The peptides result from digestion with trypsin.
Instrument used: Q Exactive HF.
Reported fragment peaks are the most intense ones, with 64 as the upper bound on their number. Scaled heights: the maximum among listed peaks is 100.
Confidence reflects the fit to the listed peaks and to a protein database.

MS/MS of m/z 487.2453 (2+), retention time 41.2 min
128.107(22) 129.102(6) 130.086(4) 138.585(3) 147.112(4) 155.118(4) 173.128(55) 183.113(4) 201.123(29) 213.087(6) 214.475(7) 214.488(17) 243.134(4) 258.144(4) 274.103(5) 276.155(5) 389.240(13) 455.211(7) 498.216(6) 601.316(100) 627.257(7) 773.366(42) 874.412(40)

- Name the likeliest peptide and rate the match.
  VTGDPDLEK (0.99)

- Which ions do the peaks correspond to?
  129.102	y1-H2O
130.086	y1-NH3
147.112	y1
173.128	a2
183.113	b2-H2O
201.123	b2
213.087	DP internal
243.134	LE internal
258.144	b3
274.103	TGD internal
276.155	y2
389.240	y3
455.211	PDLE internal
601.316	y5
773.366	y7
874.412	y8

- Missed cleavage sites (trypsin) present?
  No site was missed.